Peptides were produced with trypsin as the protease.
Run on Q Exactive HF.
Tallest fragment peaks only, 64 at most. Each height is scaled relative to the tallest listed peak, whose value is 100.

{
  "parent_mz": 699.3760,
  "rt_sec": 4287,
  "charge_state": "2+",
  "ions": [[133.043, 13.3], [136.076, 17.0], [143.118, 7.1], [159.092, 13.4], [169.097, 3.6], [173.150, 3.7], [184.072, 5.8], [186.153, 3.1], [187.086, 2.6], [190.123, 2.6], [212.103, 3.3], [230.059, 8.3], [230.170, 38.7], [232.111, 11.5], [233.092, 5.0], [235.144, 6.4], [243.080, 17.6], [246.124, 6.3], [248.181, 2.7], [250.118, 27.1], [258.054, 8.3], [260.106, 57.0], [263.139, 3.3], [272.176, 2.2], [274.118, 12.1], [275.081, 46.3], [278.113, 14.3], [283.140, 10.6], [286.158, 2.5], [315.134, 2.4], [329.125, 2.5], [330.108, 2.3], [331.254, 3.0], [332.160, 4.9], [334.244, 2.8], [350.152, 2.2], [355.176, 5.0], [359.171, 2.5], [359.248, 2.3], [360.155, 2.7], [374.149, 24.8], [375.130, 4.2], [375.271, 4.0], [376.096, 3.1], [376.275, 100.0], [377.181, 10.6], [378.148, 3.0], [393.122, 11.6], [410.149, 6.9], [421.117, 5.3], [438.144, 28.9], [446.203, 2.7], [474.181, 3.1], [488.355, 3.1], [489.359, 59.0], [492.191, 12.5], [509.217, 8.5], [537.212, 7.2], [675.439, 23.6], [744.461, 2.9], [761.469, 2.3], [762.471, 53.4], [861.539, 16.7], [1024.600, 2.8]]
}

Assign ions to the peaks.
ion	m/z
y1+	376.275
y2+	489.359
y3+	675.439
y4+	762.471
y5+	861.539
y6+	1024.600
b2+	260.106
b3+	374.149
b4+	537.212
y1-NH3+	359.248
y4-H2O+	744.461
a2+	232.111
a4+	509.217
int. YV-CO	235.144
int. SW-CO	246.124
int. NY-CO	250.118
int. YV	263.139
int. SW	274.118
int. C[Carbamidomethyl]N	275.081
int. NY	278.113
int. NYV	377.181
int. C[Carbamidomethyl]NY	438.144
immonium C(cam)	133.043
immonium Y	136.076
immonium W	159.092
whole tag	230.170

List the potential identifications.
1. VC[Carbamidomethyl]NYVSWIK[TMT6plex] (prob. 99%)

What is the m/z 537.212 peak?
That's b4+ at m/z 537.212, in other words the first 4 residues (VCNY), charge 1+.

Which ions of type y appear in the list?
y1, y2, y3, y4, y5 and y6.